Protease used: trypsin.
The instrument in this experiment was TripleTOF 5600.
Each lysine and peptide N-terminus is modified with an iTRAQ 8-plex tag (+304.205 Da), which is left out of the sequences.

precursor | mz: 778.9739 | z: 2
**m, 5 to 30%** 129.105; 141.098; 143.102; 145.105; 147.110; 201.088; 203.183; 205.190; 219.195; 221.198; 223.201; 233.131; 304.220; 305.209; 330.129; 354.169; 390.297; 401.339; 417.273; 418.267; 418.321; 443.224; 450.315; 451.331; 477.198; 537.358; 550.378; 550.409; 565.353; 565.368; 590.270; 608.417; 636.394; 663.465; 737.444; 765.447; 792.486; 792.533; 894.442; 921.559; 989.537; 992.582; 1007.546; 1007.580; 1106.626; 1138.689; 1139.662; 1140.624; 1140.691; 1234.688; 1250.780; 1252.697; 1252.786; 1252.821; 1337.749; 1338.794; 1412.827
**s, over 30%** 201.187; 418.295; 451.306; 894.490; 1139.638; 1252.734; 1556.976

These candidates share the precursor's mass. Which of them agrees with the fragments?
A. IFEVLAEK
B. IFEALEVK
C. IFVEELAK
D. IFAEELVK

IFAEELVK, option D. Ion matches (b and y): 6 for A, 10 for B, 6 for C and 14 for D.

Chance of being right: 99%
Annotated peaks:
- cleaved tag, 305.21
- internal AEE, 330.13
- a1, 390.30
- b1, 418.30
- y1, 451.33
- internal FAEE, 477.20
- a2, 537.36
- y2, 550.38
- b2, 565.37
- a3, 608.42
- b3, 636.39
- y3, 663.47
- a4, 737.44
- b4, 765.45
- y4, 792.53
- b5, 894.49
- y5, 921.56
- b6-H2O, 989.54
- y6, 992.58
- b6, 1007.58
- b7, 1106.63
- y7, 1139.66